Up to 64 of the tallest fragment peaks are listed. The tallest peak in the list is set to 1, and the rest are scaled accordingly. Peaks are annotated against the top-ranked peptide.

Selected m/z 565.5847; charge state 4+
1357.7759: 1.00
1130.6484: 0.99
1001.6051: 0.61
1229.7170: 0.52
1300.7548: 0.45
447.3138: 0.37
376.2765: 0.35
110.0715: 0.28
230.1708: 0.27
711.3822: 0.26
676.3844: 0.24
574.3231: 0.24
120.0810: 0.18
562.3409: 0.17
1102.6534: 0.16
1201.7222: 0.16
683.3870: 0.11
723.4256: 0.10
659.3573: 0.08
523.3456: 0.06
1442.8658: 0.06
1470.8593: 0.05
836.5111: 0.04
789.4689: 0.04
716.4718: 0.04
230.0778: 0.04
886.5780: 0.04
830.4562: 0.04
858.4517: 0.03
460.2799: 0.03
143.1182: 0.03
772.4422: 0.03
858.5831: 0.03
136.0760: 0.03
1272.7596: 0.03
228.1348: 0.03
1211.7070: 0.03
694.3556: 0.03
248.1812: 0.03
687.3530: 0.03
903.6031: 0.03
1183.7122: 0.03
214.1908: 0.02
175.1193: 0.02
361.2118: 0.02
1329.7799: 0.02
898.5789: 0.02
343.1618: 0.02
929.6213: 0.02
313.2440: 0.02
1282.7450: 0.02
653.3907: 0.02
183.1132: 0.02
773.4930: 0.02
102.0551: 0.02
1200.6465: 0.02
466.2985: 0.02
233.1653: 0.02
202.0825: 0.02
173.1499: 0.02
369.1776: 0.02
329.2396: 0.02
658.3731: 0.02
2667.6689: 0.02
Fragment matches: b9 = 1357.7759 | b6 = 1130.6484 | b5 = 1001.6051 | b7 = 1229.7170 | b8 = 1300.7548 | y2 = 447.3138 | y1 = 376.2765 | whole tag = 230.1708 | y4 = 676.3844 | y3 = 562.3409 | a6 = 1102.6534 | a7 = 1201.7222 | y4-NH3 = 659.3573 | a10 = 1442.8658 | b10 = 1470.8593 | y5 = 789.4689 | b2 = 716.4718 | ND internal = 230.0778 | b4 = 886.5780 | a4 = 858.5831 | a8 = 1272.7596 | IN internal = 228.1348 | b7-H2O = 1211.7070 | a9 = 1329.7799 | IND internal = 343.1618 | b8-H2O = 1282.7450 | b3 = 773.4930 | imm(E) = 102.0551 | ND-CO internal = 202.0825 | y4-H2O = 658.3731
Candidate peptides: {"(+229.16)-K(+229.16)EGLDEVAGIINDAK(+229.16)": "confident"}
Molecular formula: C91[13C]12H174N21[15N]3O31; Cleavages seen: 13 of 14; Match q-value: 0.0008; Source protein: Cytoskeleton-associated protein 5 (CKAP5, Q14008); Residues: 878-892; Protein's organism: Homo sapiens

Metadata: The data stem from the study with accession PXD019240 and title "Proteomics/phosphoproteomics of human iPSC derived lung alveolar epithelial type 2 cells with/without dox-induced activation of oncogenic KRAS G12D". This one is from Homo sapiens. Sample details: strain: iPSC line with NKX2-1 GFP and SFTPC tdTomato reporters; material: iPSC-derived alveolar epithelial type 2 cells; genotype: doxycycline-inducible KRAS G12D in AAVS1; extract: whole proteome; tmt mix: doxycycline vs vehicle. For digestion, trypsin was used. Which instrument? Q Exactive HF-X. Where isotope peaks gave a fragment's charge, it was converted to its singly charged m/z.